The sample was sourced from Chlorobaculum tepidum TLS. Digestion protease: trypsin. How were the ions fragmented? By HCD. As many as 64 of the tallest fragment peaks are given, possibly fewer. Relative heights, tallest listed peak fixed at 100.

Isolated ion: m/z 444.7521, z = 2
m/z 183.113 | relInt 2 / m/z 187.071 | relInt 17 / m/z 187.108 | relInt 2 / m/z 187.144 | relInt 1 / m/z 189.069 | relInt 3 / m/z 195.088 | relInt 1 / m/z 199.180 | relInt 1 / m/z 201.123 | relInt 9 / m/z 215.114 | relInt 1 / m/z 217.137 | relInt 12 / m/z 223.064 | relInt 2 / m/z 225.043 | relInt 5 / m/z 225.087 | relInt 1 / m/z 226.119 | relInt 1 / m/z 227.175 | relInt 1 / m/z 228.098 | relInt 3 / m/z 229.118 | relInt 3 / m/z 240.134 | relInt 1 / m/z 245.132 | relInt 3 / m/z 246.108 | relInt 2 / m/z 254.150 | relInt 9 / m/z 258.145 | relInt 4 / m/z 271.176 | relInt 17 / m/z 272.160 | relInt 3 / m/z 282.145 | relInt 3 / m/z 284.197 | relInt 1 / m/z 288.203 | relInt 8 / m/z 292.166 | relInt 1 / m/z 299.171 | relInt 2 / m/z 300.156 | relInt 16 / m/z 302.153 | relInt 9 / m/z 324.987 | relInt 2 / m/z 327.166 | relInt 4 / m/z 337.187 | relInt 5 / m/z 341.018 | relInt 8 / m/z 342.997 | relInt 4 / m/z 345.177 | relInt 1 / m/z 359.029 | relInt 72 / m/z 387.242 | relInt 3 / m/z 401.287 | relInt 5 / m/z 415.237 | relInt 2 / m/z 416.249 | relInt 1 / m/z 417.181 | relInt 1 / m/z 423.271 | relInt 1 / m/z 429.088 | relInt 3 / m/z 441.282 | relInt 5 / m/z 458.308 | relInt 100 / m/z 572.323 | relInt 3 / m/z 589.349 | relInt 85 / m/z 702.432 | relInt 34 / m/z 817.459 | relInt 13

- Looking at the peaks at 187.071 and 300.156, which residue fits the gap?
  It works out to 113.085, which fits leucine or isoleucine (L/I) (residue mass 113.084).

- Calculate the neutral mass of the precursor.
  Computed: 887.490 Da. Method: (m/z − 1.00728) × 2.

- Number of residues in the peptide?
  The peptide has 8 residues.

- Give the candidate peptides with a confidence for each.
  ADLMGIIR 99%

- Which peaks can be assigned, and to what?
    288.203 y_2
  401.287 y_3
  458.308 y_4
  589.349 y_5
  702.432 y_6
  817.459 y_7
  187.071 b_2
  300.156 b_3
  271.176 y_2-NH3
  441.282 y_4-NH3
  572.323 y_5-NH3
  282.145 b_3-H2O
  272.160 a_3
  189.069 internal MG
  199.180 internal II-CO
  201.123 internal DL-CO
  217.137 internal LM-CO
  227.175 internal II
  229.118 internal DL
  245.132 internal LM
  284.197 internal GII
  302.153 internal LMG
  415.237 internal LMGI
  417.181 internal DLMG

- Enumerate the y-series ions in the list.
  y2, y3, y4, y5, y6 and y7.

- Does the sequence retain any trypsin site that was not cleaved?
  The peptide contains none.

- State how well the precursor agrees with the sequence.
  That is an error of -0.3 ppm, since the calculated m/z is 444.7522.

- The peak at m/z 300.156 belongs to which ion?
  The annotation at m/z 300.156 is b_3, which stands for the first 3 residues (ADL), charge 1+.